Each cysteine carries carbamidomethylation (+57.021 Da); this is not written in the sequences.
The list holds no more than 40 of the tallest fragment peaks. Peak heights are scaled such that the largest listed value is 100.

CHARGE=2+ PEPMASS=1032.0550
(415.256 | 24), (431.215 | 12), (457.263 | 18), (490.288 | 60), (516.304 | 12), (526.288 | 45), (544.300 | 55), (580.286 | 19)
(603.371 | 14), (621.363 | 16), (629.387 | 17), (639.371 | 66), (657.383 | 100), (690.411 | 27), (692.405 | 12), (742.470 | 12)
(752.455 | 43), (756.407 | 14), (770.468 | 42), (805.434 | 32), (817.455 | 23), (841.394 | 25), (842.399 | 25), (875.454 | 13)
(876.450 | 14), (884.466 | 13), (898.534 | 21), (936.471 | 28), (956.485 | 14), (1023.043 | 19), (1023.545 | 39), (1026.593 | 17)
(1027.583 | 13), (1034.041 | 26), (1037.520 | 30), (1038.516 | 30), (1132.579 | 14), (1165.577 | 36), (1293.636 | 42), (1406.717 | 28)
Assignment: LTVTELIQQTMDSITELK (near certain)
Calculated mass: 2062.0868 Da
Backbone bonds with an ion: 12 of 17
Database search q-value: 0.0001
Precursor neutral mass: 2062.095 Da
Explained peaks: 415.256: b4; 431.215: internal-TVTE; 490.288: y4; 516.304: a5; 526.288: b5-H2O; 544.300: b5; 603.371: y5; 629.387: a6; 639.371: b6-H2O; 657.383: b6; 690.411: y6; 742.470: a7; 752.455: b7-H2O; 770.468: b7; 805.434: y7; 875.454: y15++; 898.534: b8; 936.471: y8; 1023.043: precursor-H2O++; 1023.545: precursor-NH3++; 1026.593: b9; 1037.520: y9; 1038.516: y9 M+1; 1165.577: y10; 1293.636: y11; 1406.717: y12
Likely interfering peptide: LAQICGIQIVVQAEELEELINFYQNR (3+), giving 580.286: y4; 756.407: b7; 841.394: y6; 884.466: b8

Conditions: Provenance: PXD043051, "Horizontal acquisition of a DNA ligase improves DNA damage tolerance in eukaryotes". Sample organism: Adineta vaga. Conditions of this sample: material: whole animal soluble protein extract. Proteolysis was carried out with trypsin. Instrument for these spectra: timsTOF Pro.